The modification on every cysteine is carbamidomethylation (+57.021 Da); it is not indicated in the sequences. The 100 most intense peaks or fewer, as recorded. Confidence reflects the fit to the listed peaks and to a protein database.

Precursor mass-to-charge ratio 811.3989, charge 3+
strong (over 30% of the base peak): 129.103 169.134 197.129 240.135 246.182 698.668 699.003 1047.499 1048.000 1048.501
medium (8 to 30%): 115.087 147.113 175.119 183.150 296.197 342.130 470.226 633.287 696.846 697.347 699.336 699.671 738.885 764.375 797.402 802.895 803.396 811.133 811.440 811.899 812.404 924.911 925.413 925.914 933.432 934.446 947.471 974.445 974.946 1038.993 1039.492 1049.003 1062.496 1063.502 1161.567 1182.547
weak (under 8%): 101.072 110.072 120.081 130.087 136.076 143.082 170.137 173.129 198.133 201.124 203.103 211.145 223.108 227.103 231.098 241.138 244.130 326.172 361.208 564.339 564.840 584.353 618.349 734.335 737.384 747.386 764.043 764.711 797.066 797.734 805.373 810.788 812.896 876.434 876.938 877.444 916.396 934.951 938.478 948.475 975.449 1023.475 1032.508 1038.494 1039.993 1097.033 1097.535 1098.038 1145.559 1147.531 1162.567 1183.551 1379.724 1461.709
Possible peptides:
#1 [Carbamyl]-VPVPEDKYTAQVDAEEKEDVK (99%)
Modifications: carbamylation on the N-terminus; Theoretical neutral mass: 2431.1755 Da; Error: -0.2 ppm; Neutral mass: 2431.175 Da
Peak labels: 147.113 y1, 246.182 y2, 361.208 y3, 618.349 y5, 747.386 y6, 876.434 y7, 947.471 y8, 1062.496 y9, 1161.567 y10, 1461.709 y13, 934.446 y16^2+, 1047.499 y18^2+, 698.668 y18^3+, 1097.033 y19^2+, 1145.559 y20^2+, 764.043 y20^3+, 143.082 b1, 240.135 b2, 129.103 y1-H2O, 130.087 y1-NH3, 1038.494 y18-H2O^2+, 1038.993 y18-NH3^2+, 115.087 a1, 326.172 internal VPE, 342.130 internal PED, 470.226 internal PEDK, 633.287 internal PEDKY, 734.335 internal PEDKYT, 101.072 immonium Q, 136.076 immonium Y, 241.138 b2 isotope, 699.003 y18^3+ isotope, 699.336 y18^3+ 2nd isotope, 699.671 y18^3+ 3rd isotope, 764.375 y20^3+ isotope, 764.711 y20^3+ 2nd isotope, 934.951 y16^2+ isotope, 948.475 y8 isotope, 1039.492 y18-NH3^2+ isotope, 1039.993 y18-NH3^2+ 2nd isotope, 1048.000 y18^2+ isotope, 1048.501 y18^2+ 2nd isotope, 1049.003 y18^2+ 3rd isotope, 1063.502 y9 isotope, 1097.535 y19^2+ isotope, 1098.038 y19^2+ 2nd isotope, 1162.567 y10 isotope

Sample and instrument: The sample derives from Homo sapiens. Sample details: material: kidney tissue; method: LC-MS/MS, Q Exactive HF. Digested with trypsin. For these spectra the fragmentation method was HCD.